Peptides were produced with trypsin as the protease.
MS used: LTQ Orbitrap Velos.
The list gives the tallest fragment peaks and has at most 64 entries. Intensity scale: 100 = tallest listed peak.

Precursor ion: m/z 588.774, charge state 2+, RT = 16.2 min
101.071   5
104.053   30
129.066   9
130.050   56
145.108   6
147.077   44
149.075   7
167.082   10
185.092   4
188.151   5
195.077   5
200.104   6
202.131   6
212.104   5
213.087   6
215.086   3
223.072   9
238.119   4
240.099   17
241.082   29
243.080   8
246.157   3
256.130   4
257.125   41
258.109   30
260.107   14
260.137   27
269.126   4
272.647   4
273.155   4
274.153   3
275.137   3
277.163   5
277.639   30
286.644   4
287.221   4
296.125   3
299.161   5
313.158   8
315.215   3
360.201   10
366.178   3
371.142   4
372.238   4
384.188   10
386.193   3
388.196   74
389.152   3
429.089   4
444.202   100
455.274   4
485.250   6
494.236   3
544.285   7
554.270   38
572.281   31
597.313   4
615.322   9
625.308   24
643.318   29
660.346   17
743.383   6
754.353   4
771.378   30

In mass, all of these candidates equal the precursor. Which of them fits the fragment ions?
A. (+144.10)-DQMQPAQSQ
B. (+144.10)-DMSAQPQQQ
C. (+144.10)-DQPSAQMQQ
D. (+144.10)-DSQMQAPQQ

C ((+144.10)-DQPSAQMQQ).

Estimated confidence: high
Identified fragments:
101.071	imm. Q
104.053	imm. M
129.066	y1-H2O
130.050	y1-NH3
145.108	intact tag
147.077	y1
167.082	internal-PS-H2O
185.092	internal-PS
200.104	internal-AQ
238.119	internal-PSA-H2O
256.130	internal-PSA
257.125	y2-H2O
258.109	y2-NH3
260.107	internal-QM
260.137	b1
275.137	y2
360.201	a2
384.188	internal-QPSA
388.196	b2
389.152	y3-NH3
485.250	b3
544.285	a4
554.270	b4-H2O
572.281	b4
615.322	a5
625.308	b5-H2O
643.318	b5
743.383	a6
754.353	b6-NH3
771.378	b6